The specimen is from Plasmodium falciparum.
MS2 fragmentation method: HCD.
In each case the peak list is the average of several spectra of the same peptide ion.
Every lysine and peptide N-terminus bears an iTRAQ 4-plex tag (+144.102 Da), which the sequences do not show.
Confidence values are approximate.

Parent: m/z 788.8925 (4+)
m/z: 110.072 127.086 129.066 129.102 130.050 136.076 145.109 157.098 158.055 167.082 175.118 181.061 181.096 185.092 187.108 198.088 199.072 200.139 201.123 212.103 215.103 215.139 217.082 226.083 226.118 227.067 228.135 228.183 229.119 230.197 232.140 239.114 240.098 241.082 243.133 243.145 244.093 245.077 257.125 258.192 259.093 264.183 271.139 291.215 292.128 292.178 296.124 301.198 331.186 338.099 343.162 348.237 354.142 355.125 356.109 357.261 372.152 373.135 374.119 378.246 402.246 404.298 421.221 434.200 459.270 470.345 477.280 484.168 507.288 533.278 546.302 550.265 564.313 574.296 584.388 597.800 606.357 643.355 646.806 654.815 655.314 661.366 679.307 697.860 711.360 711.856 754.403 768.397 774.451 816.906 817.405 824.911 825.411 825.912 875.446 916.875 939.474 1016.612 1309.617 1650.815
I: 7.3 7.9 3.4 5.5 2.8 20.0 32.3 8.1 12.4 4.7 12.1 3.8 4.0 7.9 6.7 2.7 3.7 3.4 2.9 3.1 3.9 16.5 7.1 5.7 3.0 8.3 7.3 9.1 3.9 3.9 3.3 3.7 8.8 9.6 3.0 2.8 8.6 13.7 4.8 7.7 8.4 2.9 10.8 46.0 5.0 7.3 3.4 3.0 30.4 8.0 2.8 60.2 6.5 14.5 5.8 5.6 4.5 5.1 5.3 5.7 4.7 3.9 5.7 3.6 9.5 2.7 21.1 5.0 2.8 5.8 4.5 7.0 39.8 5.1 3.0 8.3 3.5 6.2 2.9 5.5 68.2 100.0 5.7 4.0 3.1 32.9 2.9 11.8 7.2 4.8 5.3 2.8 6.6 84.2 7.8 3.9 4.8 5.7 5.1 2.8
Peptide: FEEENKEDLLDVQQDEELPSEGK
Certainty: 99%
Close rivals: none found
Modified residues: only the fixed ones | Elemental formula: C127[13C]9H214N31[15N]3O51 | Explained intensity: 77% | Bonds covered: 18 of 22 | Order not fixed by the main ion series: N5-K6, Q14-E17
Peak labels: 145.109 [intact tag]; 157.098 [internal PS-CO]; 167.082 [internal PS-H2O]; 185.092 [internal PS]; 187.108 [internal DV-CO]; 199.072 [internal SE-H2O]; 200.139 [internal VQ-CO]; 201.123 [internal DL-CO]; 215.103 [internal DV]; 215.139 [internal EL-CO]; 217.082 [internal SE]; 226.083 [internal EN-H2O]; 227.067 [internal ED-H2O]; 228.135 [internal VQ]; 229.119 [internal DL]; 241.082 [internal EE-H2O]; 243.133 [internal EL]; 244.093 [internal EN]; 245.077 [internal ED]; 257.125 [internal QQ]; 259.093 [internal EE]; 264.183 [a1]; 291.215 [y1]; 292.178 [b1]; 331.186 [y5++]; 343.162 [internal DVQ]; 348.237 [y2]; 355.125 [internal EEN-H2O]; 356.109 [internal DEE-H2O]; 372.152 [internal QQD]; 373.135 [internal EEN]; 374.119 [internal DEE]; 402.246 [internal KE]; 421.221 [b2]; 459.270 [y3-H2O]; 477.280 [y3]; 533.278 [b6++]; 546.302 [y4-H2O]; 550.265 [b3]; 564.313 [y4]; 597.800 [b7++]; 643.355 [y5-H2O]; 646.806 [b8-NH3++]; 655.314 [b8++]; 661.366 [y5]; 679.307 [b4]; 711.856 [b9++]; 768.397 [b10++]; 774.451 [y6]; 816.906 [b11-H2O++]; 817.405 [b11-NH3++]; 825.912 [b11++]; 875.446 [b12++]; 939.474 [b13++]; 1309.617 [b8]; 1650.815 [b11]